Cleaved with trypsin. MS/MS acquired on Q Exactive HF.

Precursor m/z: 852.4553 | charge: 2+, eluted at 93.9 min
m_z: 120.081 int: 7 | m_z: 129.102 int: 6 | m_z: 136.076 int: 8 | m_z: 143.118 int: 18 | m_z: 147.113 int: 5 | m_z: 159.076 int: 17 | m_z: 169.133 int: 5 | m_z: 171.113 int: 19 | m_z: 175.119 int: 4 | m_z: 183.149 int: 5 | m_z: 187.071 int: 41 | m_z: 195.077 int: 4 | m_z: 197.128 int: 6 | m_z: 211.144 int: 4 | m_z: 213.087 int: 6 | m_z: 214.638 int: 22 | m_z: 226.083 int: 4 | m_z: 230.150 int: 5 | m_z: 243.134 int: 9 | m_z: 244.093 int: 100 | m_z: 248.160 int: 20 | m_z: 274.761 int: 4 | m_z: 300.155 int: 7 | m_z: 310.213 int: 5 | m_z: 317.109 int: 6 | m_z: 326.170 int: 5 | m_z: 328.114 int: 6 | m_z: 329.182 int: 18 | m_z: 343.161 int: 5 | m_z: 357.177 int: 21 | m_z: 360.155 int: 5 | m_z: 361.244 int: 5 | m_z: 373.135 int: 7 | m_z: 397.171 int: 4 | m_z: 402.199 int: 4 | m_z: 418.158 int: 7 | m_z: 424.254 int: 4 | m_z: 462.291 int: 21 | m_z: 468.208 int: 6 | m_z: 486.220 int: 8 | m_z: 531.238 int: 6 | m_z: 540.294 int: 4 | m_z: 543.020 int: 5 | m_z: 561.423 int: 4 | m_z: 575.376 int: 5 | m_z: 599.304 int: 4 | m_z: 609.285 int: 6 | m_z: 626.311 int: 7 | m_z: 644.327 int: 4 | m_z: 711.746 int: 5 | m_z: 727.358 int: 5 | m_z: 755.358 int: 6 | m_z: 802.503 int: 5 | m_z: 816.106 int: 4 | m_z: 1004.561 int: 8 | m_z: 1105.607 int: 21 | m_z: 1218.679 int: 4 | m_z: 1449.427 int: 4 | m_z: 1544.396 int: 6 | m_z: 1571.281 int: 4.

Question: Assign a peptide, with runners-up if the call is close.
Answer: DAGLEITSDNLLTITK - 99%

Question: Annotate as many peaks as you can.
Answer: 147.113 = y1 | 248.160 = y2 | 361.244 = y3 | 462.291 = y4 | 575.376 = y5 | 802.503 = y7 | 1004.561 = y9 | 1105.607 = y10 | 187.071 = b2 | 244.093 = b3 | 357.177 = b4 | 486.220 = b5 | 599.304 = b6 | 129.102 = y1-H2O | 230.150 = y2-H2O | 226.083 = b3-H2O | 468.208 = b5-H2O | 159.076 = a2 | 329.182 = a4 | 143.118 = internal-GL-CO | 171.113 = internal-GL | 243.134 = internal-LE | 300.155 = internal-GLE | 317.109 = internal-SDN | 343.161 = internal-DNL | 418.158 = internal-TSDN

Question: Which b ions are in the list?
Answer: b2, b3, b4, b5 and b6.

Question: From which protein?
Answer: Large ribosomal subunit protein P1B (RPP1B, P10622), residues 15 to 30.

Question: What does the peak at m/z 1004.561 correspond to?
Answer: m/z 1004.561 corresponds to y9, i.e. the last 9 residues (SDNLLTITK), charge 1+.

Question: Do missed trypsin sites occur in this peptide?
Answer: None.